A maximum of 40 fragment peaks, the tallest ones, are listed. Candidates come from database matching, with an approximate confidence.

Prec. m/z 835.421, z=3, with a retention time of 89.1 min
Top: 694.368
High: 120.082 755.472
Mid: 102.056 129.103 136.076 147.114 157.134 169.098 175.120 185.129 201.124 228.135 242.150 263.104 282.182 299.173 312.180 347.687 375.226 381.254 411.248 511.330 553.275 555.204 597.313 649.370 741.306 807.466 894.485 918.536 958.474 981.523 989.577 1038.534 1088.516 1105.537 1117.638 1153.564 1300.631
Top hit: LALNVM(+15.99)ADNFVFDGSSLPADVHR (very high)
PTMs: oxidation on M6
Theoretical neutral mass: 2503.2166 Da
Explained intensity: 71%
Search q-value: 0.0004
Source protein: Lipid scramblase CLPTM1L (CLPTM1L, Q96KA5)
Species: Homo sapiens
Order not shown by the fragments: L1-A2, L3-V5, M6-N9, S16-L17, A19-D20
Peak labels:
694.368 → y6
120.082 → F immonium
1038.534 → y10
1300.631 → y12
185.129 → b2
347.687 → y6^2+
411.248 → y3
1153.564 → y11
894.485 → y8
1105.537 → b10
175.120 → y1
157.134 → a2
228.135 → internal-LN
981.523 → y9
958.474 → b9
1088.516 → b10-17
312.180 → y2
263.104 → internal-FD
299.173 → internal-ALN
597.313 → y5
169.098 → internal-PA
511.330 → b5
282.182 → internal-LPA
201.124 → internal-SL

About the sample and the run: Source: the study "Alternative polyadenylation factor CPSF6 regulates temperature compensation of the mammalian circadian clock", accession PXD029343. Sample organism: Homo sapiens. The sample: strain: U-2 OS; material: cells. Digestion: trypsin. The instrument was Q Exactive HF, and the fragmentation method was HCD.